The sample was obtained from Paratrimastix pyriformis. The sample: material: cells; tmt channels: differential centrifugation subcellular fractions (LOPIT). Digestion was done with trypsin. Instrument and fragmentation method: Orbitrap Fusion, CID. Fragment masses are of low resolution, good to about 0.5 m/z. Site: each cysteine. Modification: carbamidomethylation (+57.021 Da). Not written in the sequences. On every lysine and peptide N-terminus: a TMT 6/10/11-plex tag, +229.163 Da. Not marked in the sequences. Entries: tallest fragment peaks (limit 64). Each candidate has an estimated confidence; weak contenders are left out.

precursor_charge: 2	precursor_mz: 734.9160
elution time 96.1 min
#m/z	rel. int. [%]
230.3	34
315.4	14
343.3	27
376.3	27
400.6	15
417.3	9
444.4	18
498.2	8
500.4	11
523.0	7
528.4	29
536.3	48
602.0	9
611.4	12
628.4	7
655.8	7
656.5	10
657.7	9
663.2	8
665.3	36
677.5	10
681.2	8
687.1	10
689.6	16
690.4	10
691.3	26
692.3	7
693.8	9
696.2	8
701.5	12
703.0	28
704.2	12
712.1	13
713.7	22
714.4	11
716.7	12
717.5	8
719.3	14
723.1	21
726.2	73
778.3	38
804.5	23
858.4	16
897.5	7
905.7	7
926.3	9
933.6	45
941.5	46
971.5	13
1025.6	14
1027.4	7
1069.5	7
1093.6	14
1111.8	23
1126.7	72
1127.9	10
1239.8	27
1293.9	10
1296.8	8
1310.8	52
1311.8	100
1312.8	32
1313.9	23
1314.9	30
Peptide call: LGQYLECK 0.99
Theoretical neutral mass: 1467.8161 Da
Share of listed intensity explained: 42%
Cleavages seen: 7 of 7
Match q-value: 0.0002
Protein's organism: Paratrimastix pyriformis
Order not shown by the fragments: none
Fragment ions: a1 315.4; b1 343.3; y1 376.3; a3 500.4; b3 528.4; y2 536.3; y3 665.3; b4 691.3; b4 13C 692.3; parent-H2O^2+ 726.2; y4 778.3; b5 804.5; a6 905.7; b6 933.6; y5 941.5; y6 1069.5; b7 1093.6; y7 1126.7